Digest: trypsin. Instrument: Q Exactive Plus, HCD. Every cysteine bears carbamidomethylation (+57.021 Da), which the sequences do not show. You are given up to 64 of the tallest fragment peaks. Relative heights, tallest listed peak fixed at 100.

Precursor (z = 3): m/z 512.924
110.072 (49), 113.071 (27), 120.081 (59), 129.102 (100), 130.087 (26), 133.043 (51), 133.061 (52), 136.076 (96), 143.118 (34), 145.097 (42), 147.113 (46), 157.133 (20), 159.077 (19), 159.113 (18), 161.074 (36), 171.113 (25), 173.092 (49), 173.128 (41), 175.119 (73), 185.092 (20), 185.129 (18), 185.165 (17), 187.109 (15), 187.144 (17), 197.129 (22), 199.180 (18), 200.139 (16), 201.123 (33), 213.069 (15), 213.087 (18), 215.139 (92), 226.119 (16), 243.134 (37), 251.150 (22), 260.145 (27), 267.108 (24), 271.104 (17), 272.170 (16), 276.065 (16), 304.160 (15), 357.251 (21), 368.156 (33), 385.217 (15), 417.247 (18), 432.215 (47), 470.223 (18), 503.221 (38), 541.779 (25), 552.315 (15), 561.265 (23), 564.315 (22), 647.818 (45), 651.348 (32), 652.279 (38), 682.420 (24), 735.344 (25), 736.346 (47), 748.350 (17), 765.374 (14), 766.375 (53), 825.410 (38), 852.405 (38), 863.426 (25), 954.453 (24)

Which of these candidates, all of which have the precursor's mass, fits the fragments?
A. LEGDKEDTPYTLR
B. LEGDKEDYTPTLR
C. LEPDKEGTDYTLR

Choose C, LEPDKEGTDYTLR.

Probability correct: 99%
Assigned peaks:
175.119: y1
552.315: y4
825.410: y7
954.453: y8
541.779: y9++
647.818: y11++
432.215: y11+++
243.134: b2
852.405: b8-H2O
215.139: a2
470.223: internal-EPDK
136.076: imm Y